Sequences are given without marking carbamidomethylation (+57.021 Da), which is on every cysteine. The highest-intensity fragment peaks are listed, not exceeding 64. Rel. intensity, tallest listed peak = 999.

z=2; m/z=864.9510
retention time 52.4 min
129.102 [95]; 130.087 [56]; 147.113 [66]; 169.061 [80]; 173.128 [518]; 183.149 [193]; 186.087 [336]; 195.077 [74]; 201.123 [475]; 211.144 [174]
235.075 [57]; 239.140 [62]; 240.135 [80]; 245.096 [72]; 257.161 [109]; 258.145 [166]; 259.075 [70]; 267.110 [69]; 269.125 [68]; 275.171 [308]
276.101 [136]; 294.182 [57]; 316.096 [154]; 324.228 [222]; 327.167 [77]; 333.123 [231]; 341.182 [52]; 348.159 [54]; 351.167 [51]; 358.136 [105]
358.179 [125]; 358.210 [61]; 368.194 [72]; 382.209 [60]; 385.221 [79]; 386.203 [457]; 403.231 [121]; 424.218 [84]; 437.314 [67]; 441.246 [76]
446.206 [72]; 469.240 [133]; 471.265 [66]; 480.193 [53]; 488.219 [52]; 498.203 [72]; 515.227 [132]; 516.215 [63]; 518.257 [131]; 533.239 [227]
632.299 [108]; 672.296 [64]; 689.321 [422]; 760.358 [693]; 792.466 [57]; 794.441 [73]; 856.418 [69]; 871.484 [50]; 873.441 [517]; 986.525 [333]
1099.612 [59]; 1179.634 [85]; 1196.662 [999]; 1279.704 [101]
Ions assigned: 129.102 [y_1-H2O] | 130.087 [y_1-NH3] | 147.113 [y_1] | 173.128 [a_2] | 183.149 [int(PI-CO)] | 186.087 [int(GQ)] | 201.123 [b_2] | 211.144 [int(PI)] | 240.135 [b_3-H2O] | 245.096 [int(M[Oxidation]P)] | 257.161 [y_2-H2O] | 258.145 [b_3] | 275.171 [y_2] | 276.101 [int(QM[Oxidation])] | 324.228 [int(PII)] | 333.123 [int(GQM[Oxidation])] | 358.136 [int(NDQ)] | 358.179 [int(M[Oxidation]PI)] | 358.210 [a_4] | 368.194 [b_4-H2O] | 385.221 [y_3-H2O] | 386.203 [b_4] | 403.231 [y_3] | 437.314 [int(PIII)] | 446.206 [int(LGQM[Oxidation])] | 469.240 [b_5-CH4SO] | 471.265 [int(M[Oxidation]PII)] | 515.227 [b_5-H2O] | 516.215 [b_5-NH3] | 518.257 [y_4] | 533.239 [b_5] | 632.299 [y_5] | 672.296 [y_6-NH3] | 689.321 [y_6] | 760.358 [y_7] | 792.466 [b_8-CH4SO] | 856.418 [y_8-NH3] | 873.441 [y_8] | 986.525 [y_9] | 1099.612 [y_10] | 1179.634 [y_11-NH3] | 1196.662 [y_11] | 1279.704 [y_12-CH4SO]
Ranking:
1. SLGQM[Oxidation]PIIIAGNDQQK (prob. 99%)
Protein match: Medium-chain specific acyl-CoA dehydrogenase, mitochondrial (ACADM, P11310) | Protein's organism: Homo sapiens | Precursor neutral mass: 1727.887 Da | Order not shown by the fragments: S1-L2

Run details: Taxonomy: Homo sapiens. Sample details: clinical group: histologically normal; time: adult; material: heart; extract: basic reversed-phase peptide fractionation; method: basic reversed-phase fractionation, LTQ Orbitrap Elite; fraction: 20. Frag. method: HCD.